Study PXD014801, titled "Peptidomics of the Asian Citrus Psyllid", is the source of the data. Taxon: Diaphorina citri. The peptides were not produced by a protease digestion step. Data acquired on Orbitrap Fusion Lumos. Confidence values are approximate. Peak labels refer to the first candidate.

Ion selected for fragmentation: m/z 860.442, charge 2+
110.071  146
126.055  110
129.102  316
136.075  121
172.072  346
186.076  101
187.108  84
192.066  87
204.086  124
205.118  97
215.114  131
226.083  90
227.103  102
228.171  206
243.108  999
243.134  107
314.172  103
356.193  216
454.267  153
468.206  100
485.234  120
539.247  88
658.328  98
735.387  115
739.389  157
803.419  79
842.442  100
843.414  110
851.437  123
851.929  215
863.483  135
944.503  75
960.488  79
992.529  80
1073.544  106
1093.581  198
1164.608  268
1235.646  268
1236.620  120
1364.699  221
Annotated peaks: y2 = 205.118, y7 = 735.387, y8 = 863.483, y9 = 992.529, y10 = 1093.581, y11 = 1164.608, y12 = 1235.646, y13 = 1364.699, y14++ = 739.389, y16++ = 803.419, b2 = 172.072, b3 = 243.108, b4 = 356.193, b5 = 485.234, b13++ = 658.328, y2-H2O = 187.108, b3-NH3 = 226.083, b5-NH3 = 468.206, b6-NH3 = 539.247, a3 = 215.114, precursor-H2O++ = 851.437, precursor-NH3++ = 851.929, internal LE = 243.134, internal ALE = 314.172
Proposed peptide: NGALEAATEKSKDLSSV (0.99)
Modifications: none
Calculated mass: 1718.8687 Da
Intensity explained: 68%
Bonds covered: 12 of 16
From protein: Pyrroline-5-carboxylate reductase (LOC103520577, A0A1S3DKT3)
Protein positions: 83-99
Taxon: Diaphorina citri
Precursor neutral mass: 1718.869 Da
Residues whose order the peaks leave open: S11-D13, L14-S15, S16-V17